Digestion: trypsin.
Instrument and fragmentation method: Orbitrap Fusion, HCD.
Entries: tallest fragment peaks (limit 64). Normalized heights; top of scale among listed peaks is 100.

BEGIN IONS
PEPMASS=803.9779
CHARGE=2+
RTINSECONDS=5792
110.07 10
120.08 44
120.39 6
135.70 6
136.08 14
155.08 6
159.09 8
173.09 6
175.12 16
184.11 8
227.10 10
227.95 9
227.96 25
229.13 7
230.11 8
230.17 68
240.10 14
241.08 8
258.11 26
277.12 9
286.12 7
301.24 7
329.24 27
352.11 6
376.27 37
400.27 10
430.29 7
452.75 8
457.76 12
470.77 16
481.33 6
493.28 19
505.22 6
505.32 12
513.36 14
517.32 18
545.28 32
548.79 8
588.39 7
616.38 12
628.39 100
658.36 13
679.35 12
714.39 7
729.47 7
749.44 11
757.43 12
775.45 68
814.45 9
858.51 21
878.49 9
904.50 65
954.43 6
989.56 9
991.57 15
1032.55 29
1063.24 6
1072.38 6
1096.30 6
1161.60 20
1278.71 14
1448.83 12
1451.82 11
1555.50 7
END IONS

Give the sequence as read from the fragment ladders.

Charge 2+ and m/z 803.9779 put the neutral mass of the precursor at 1605.941 Da.

y-ion ladder, read starting at the C-terminus, from H2O plus a proton (19.018):
y1 376.27: +357.25 = K(+229.16)
y2 505.32: +129.05 = E
y4 749.44: +244.12 = tentatively F + P, or L/I + M, order unknown
y5 878.49: +129.05 = E
y6 991.57: +113.08 = L/I
y ion 1278.71: +287.14 = tentatively M + R, or T + W, order unknown
MH+ - last y ion: 328.24 = V with the terminal +229.16

b series | from N-terminus | start H+ (1.007):
b1 329.24: +328.23 = V with the terminal +229.16
b2 430.29: +101.05 = T
b3 517.32: +87.03 = S
b4 616.38: +99.06 = V
b5 729.47: +113.09 = L/I
b6 858.51: +129.04 = E
b7 989.56: +131.05 = M
Interval from the last b ion to the full peptide (MH+ less H2O): 599.38 = an open gap

b 989.56 plus y 505.32 differs from the neutral mass plus two protons by 113.08 = L/I

The peptide (+229.16)-VTSVLEMLEK(+229.16) is the match, with a theoretical mass of 1605.942 Da. The steps do not tell L from I, so the letters chosen there are not shown by the ladders.

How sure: 0.99
Marked peaks:
whole tag: 230.17
a1: 301.24
b1: 329.24
y1: 376.27
b2: 430.29
y2: 505.32
b3: 517.32
a4: 588.39
b4: 616.38
b5: 729.47
y4: 749.44
b6: 858.51
y5: 878.49
b7: 989.56
y6: 991.57
y9: 1278.71